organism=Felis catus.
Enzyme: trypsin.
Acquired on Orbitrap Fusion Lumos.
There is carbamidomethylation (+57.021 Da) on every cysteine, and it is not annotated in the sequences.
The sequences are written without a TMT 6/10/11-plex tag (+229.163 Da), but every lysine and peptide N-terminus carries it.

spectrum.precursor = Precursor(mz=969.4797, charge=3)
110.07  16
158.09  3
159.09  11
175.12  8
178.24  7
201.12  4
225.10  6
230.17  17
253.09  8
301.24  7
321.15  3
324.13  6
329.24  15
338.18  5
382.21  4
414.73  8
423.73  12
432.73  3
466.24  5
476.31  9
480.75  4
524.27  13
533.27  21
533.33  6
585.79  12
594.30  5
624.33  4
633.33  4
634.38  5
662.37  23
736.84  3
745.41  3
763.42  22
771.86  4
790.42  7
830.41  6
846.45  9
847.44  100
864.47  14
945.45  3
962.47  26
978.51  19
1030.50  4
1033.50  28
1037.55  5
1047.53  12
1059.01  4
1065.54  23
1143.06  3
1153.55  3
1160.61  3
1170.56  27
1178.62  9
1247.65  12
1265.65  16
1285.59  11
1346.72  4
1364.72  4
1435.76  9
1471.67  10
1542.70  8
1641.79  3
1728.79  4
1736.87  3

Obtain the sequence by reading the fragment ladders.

Precursor (3+) at m/z 969.4797: neutral mass 2905.417 Da.

In the y series, reading runs from the C-terminus and begins at water plus a proton (19.018):
y1 175.12: +156.10 = R
y2 338.18: +163.06 = Y
y3 466.24: +128.06 = Q
y4 594.30: +128.06 = Q
y6 790.42: +196.12 = a mass that would fit P + V
y7 847.44: +57.02 = G
y8 962.47: +115.03 = D
y9 1033.50: +71.03 = A
y10 1170.56: +137.06 = H
y11 1285.59: +115.03 = D
y12 1471.67: +186.08 = W
y13 1542.70: +71.03 = A
y? 1728.79: +186.09 = a mass that would fit W, or S + V
The gap from the last y ion to the whole peptide (MH+) is 1177.63, which corresponds to an unassigned stretch

Series: b; read from: N-terminus; start: a proton (1.007):
b1 329.24: +328.23 = V with the terminal +229.16
b2 476.31: +147.07 = F
b3 533.33: +57.02 = G
b4 662.37: +129.04 = E
b5 763.42: +101.05 = T
b6 864.47: +101.05 = T
b7 978.51: +114.04 = N
b8 1065.54: +87.03 = S
b9 1178.62: +113.08 = L/I
b10 1265.65: +87.03 = S
b11 1364.72: +99.07 = V
b12 1435.76: +71.04 = A
b14 1736.87: +301.11 = a mass that would fit D + W

The steps fix VFGETTNSLSVAWDHADG<gap 196.12>QQYR, where a mass stands for residues that they leave open. L is written for L/I.

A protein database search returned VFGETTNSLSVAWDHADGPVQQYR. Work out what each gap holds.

196.12 Da is PV, whose residues add up to 196.121.
Calculated mass 2905.420 Da; observed 2905.417 Da.

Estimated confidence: 0.99
What each peak is: 110.07: immonium H | 158.09: y_1-NH3 | 159.09: immonium W | 175.12: y_1 | 201.12: internal-SL | 225.10: internal-DH-CO | 230.17: tag ion | 253.09: internal-DH | 301.24: a_1 | 321.15: y_2-NH3 | 324.13: internal-DHA | 329.24: b_1 | 338.18: y_2 | 382.21: internal-GPVQ | 466.24: y_3 | 476.31: b_2 | 533.33: b_3 | 585.79: y_10++ | 594.30: y_4 | 634.38: a_4 | 662.37: b_4 | 745.41: b_5-H2O | 763.42: b_5 | 771.86: y_13++ | 790.42: y_6 | 830.41: y_7-NH3 | 846.45: b_6-H2O | 847.44: y_7 | 864.47: b_6 | 945.45: y_8-NH3 | 962.47: y_8 | 978.51: b_7 | 1030.50: b_17++ | 1033.50: y_9 | 1037.55: a_8 | 1047.53: b_8-H2O | 1059.01: b_18++ | 1065.54: b_8 | 1153.55: y_10-NH3 | 1160.61: b_9-H2O | 1170.56: y_10 | 1178.62: b_9 | 1247.65: b_10-H2O | 1265.65: b_10 | 1285.59: y_11 | 1346.72: b_11-H2O | 1364.72: b_11 | 1435.76: b_12 | 1471.67: y_12 | 1542.70: y_13 | 1728.79: y_15 | 1736.87: b_14